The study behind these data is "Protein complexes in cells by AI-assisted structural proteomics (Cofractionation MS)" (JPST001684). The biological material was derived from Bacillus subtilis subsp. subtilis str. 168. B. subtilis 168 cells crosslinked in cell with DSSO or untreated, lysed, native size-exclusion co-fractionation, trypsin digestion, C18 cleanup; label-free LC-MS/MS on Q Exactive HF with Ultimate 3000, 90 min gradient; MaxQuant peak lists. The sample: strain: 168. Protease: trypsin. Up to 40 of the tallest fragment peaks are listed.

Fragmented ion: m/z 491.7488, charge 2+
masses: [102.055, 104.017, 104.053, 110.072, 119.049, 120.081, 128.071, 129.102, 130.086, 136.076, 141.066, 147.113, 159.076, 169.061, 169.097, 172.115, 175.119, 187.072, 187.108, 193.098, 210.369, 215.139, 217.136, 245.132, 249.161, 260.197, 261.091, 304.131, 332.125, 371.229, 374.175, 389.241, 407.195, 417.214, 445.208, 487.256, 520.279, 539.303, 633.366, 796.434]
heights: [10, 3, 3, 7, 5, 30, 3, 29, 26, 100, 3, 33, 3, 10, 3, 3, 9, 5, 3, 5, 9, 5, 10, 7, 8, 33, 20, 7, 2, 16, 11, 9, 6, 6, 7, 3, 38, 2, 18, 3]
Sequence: EGYLMEIK (99%)
Calculated mass: 981.4841 Da; Precursor error: -1.1 ppm; Explained intensity: 76%; Measured neutral mass: 981.483 Da; Order not shown by the fragments: E1-G2
Fragment matches: 102.06 is a1+ | 104.05 is imm. M | 129.10 is y1-H2O+ | 130.09 is y1-NH3+ | 136.08 is imm. Y | 147.11 is y1+ | 159.08 is a2+ | 169.06 is b2-H2O+ | 187.07 is b2+ | 217.14 is int. LM-CO | 245.13 is int. LM | 260.20 is y2+ | 261.09 is int. ME | 332.13 is b3-H2O+ | 371.23 is y3-H2O+ | 374.18 is int. LME | 389.24 is y3+ | 445.21 is b4-H2O+ | 520.28 is y4+ | 633.37 is y5+ | 796.43 is y6+